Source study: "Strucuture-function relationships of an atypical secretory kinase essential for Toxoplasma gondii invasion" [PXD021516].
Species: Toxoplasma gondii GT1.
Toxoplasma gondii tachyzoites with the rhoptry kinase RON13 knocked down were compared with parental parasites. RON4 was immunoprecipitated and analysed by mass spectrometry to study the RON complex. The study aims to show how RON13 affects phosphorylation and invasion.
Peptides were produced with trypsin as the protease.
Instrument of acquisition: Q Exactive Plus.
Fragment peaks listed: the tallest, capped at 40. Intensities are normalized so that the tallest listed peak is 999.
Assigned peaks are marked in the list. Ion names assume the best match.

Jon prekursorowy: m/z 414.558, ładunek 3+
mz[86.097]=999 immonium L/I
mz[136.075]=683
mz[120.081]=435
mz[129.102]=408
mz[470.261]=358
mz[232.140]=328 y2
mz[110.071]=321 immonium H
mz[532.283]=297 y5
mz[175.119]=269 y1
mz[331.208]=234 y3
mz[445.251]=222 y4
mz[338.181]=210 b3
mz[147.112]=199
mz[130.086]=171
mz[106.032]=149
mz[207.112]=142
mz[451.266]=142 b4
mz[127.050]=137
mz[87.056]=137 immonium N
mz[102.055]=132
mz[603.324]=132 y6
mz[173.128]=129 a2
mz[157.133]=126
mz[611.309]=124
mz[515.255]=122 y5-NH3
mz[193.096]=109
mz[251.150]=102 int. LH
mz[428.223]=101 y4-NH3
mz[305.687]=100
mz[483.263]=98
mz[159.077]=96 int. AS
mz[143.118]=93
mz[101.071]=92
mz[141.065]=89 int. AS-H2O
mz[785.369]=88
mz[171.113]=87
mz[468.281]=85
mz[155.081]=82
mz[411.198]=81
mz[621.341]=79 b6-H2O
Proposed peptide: SLHLSTASNVGR
ID confidence: confident
Runners-up: n/a
Modifications: none; Explained intensity: 50%; Bond coverage: 8 of 11; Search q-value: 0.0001; Protein: Signal peptidase complex subunit 2 (TGGT1_229030, S7V231); Taxon: Toxoplasma gondii; Measured neutral mass: 1240.652 Da; Residues the ladder does not order: S1-H3, S5-T6